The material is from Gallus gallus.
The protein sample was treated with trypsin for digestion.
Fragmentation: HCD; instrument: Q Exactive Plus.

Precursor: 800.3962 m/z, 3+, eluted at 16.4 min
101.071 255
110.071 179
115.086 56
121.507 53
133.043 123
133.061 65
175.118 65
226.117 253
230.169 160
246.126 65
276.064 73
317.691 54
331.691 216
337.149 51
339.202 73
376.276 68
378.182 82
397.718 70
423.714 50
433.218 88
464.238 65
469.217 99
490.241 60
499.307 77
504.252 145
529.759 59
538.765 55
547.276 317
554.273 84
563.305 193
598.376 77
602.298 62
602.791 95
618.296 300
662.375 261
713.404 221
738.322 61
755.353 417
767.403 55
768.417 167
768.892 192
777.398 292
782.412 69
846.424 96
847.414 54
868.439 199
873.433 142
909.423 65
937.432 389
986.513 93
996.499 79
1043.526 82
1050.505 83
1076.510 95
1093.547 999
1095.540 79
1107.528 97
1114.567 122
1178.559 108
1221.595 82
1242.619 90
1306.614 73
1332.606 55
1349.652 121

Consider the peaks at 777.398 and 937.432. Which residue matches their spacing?
The match is cysteine (C) with carbamidomethylation: gap 160.034, residue mass 160.031.

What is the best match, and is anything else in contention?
{"[TMT6plex]-SM[Oxidation]VVDC[Carbamidomethyl]IGAQPQLHNAGSNR": "99%"}

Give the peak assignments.
101.071 is Q immonium | 110.071 is H immonium | 133.043 is C(cam) immonium | 175.118 is y1 | 226.117 is internal QP | 230.169 is cleaved tag | 276.064 is internal DC[Carbamidomethyl] | 339.202 is internal PQL | 378.182 is y7^2+ | 433.218 is y4 | 464.238 is b2 | 490.241 is y9-NH3^2+ | 499.307 is b3-CH4SO | 504.252 is y5 | 538.765 is y10-NH3^2+ | 547.276 is y10^2+ | 563.305 is b3 | 598.376 is b4-CH4SO | 602.298 is y11-H2O^2+ | 602.791 is y11-NH3^2+ | 618.296 is y6 | 662.375 is b4 | 713.404 is b5-CH4SO | 738.322 is y7-NH3 | 755.353 is y7 | 777.398 is b5 | 868.439 is y8 | 873.433 is b6-CH4SO | 937.432 is b6 | 986.513 is b7-CH4SO | 996.499 is y9 | 1050.505 is b7 | 1076.510 is y10-NH3 | 1093.547 is y10 | 1107.528 is b8 | 1114.567 is b9-CH4SO | 1178.559 is b9 | 1221.595 is y11 | 1306.614 is b10 | 1349.652 is y13

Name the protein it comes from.
Chromosome 17 open reading frame 75 (C17orf75, A0A8V1AMY3), residues 281 to 300.

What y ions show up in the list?
y1, y4, y5, y6, y7, y8, y9, y10, y11 and y13.

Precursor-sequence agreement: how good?
The theoretical value, m/z 800.3968, yields a relative error of -0.7 ppm.

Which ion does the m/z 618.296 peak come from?
The annotation at m/z 618.296 is y6, which stands for the last 6 residues (NAGSNR), charge 1+.